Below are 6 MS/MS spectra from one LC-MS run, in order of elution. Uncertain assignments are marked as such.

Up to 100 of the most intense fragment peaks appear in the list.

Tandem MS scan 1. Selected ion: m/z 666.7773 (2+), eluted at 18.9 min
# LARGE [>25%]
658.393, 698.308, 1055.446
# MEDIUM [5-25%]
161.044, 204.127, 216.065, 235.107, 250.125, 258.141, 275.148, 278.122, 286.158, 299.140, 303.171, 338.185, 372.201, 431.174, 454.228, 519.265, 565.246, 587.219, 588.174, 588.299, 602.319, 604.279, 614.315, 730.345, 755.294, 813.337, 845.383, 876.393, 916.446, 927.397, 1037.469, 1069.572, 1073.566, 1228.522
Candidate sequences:
* NYQNDGDSTYR, 0.99
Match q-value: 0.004
Order taken from the database: N1-Y2, G6-T9, Y10-R11
Peak assignments: 250.13 a2; 338.19 y2; 698.31 y6; 813.34 y7; 927.40 y8; 1055.45 y9

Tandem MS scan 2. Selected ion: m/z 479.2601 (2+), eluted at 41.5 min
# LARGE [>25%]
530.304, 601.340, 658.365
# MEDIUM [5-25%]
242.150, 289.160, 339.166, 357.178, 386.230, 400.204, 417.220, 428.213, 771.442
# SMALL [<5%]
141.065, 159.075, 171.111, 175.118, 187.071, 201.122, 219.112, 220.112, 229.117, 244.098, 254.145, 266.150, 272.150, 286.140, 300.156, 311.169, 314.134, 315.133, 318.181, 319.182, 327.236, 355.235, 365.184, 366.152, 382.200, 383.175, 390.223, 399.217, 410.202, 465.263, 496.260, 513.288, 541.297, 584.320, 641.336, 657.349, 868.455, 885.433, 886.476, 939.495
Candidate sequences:
* ADLGAIQNR, 0.99
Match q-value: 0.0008
Order taken from the database: none
Peak assignments: 159.08 a2; 171.11 internal-LG; 175.12 y1; 187.07 b2; 201.12 internal-DL-CO; 229.12 internal-DL; 242.15 internal-IQ; 286.14 internal-DLG; 289.16 y2; 300.16 b3; 339.17 b4-H2O; 355.24 internal-LGAI; 357.18 b4; 386.23 y7++; 410.20 b5-H2O; 417.22 y3; 428.21 b5; 530.30 y4; 541.30 b6; 584.32 y5-NH3; 601.34 y5; 641.34 y6-NH3; 658.37 y6; 771.44 y7; 868.46 y8-H2O; 886.48 y8

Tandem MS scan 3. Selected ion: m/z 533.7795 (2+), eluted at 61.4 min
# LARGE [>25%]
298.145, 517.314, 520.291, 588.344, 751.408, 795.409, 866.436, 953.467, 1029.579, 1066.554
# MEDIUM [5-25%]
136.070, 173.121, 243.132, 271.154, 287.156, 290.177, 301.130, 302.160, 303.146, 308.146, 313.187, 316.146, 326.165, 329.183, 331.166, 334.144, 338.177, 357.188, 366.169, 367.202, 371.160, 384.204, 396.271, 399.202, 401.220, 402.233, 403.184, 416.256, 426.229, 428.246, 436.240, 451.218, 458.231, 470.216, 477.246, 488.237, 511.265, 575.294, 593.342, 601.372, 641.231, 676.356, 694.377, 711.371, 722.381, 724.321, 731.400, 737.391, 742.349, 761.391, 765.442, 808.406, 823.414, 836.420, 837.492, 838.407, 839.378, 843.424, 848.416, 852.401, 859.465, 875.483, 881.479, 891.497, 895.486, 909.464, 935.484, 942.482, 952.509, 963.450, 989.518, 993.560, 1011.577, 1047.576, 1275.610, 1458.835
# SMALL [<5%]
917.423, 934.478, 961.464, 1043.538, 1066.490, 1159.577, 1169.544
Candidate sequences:
* LSDYATQLR, 0.90
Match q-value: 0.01
Order taken from the database: Q7-R9
Peak assignments: 298.15 b3-H2O; 316.15 b3; 367.20 y6-H2O++; 416.26 y3; 477.25 y8++; 517.31 y4; 588.34 y5; 751.41 y6; 848.42 y7-H2O; 866.44 y7; 953.47 y8; 1066.55 prec

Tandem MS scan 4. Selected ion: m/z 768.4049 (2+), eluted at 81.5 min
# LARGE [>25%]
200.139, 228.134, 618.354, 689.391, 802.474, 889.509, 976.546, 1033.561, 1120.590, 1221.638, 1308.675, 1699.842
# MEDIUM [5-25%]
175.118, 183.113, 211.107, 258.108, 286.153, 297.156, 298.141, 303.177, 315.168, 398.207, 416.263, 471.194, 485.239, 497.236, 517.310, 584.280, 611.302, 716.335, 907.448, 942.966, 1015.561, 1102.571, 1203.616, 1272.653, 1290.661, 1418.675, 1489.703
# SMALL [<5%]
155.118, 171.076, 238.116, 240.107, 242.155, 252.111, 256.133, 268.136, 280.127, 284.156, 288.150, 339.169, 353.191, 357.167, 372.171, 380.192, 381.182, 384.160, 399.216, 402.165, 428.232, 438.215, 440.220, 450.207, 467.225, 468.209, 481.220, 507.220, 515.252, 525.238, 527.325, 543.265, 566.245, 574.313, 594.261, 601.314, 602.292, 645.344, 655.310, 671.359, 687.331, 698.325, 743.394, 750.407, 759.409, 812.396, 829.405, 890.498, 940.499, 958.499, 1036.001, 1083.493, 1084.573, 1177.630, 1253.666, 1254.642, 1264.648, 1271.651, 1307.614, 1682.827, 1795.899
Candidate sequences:
* NLSTSGSSLATTIQR, 0.99
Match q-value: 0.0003
Order taken from the database: N1-L2
Peak assignments: 175.12 y1; 200.14 a2; 211.11 b2-NH3; 228.13 b2; 286.15 y2-NH3; 297.16 b3-H2O; 298.14 b3-NH3; 303.18 y2; 315.17 b3; 398.21 b4-H2O; 416.26 y3; 485.24 b5-H2O; 517.31 y4; 618.35 y5; 689.39 y6; 759.41 prec-H2O++; 802.47 y7; 829.41 b9-H2O; 889.51 y8; 976.55 y9; 1015.56 y10-H2O; 1033.56 y10; 1102.57 y11-H2O; 1120.59 y11; 1203.62 y12-H2O; 1221.64 y12; 1290.66 y13-H2O; 1308.68 y13

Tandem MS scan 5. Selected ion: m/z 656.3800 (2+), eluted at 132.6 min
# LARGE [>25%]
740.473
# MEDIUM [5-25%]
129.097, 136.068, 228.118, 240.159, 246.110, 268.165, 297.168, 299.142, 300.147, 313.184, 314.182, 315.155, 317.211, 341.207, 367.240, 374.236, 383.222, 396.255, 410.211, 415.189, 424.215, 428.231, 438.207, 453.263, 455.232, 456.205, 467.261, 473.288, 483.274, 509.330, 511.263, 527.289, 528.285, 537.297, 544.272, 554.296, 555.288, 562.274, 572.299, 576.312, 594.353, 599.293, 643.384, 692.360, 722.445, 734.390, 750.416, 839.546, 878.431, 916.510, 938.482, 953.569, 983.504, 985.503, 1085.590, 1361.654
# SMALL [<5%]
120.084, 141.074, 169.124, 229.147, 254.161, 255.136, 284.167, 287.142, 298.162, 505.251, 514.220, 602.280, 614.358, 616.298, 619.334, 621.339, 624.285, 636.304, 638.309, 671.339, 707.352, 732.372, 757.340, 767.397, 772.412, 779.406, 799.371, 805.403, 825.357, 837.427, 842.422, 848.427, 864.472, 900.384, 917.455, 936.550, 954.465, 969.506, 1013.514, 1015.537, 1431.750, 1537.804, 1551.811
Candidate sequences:
* SGTLNVPGIVGLGK, 0.70
Peak assignments: 246.11 b3; 268.17 internal-PGI; 374.24 y4; 455.23 b5-H2O; 456.21 b5-NH3; 554.30 b6-H2O; 555.29 b6-NH3; 572.30 b6; 740.47 y8; 839.55 y9; 936.55 y10-NH3; 953.57 y10

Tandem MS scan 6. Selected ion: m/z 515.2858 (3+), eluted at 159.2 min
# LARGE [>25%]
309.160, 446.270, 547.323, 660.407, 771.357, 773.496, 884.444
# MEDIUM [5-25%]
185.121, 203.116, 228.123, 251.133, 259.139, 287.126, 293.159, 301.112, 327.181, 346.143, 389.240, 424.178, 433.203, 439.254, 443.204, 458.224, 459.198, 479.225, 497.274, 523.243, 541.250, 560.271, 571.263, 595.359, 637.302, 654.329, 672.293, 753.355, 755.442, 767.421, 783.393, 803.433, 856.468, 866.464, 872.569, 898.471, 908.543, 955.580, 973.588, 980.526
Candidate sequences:
* MVDPQTVLLTGLTR, 0.99
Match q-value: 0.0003
Order taken from the database: M1-D3, G11-R14
Peak assignments: 259.14 y2-NH3; 346.14 b3; 443.20 b4; 446.27 y4; 547.32 y5; 571.26 b5; 660.41 y6; 672.29 b6; 753.36 b7-H2O; 771.36 b7; 773.50 y7; 856.47 a8; 872.57 y8; 884.44 b8; 955.58 y9-H2O; 973.59 y9; 980.53 b9-NH3

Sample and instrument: Enzyme used for proteolysis: trypsin. Measured on TripleTOF 5600.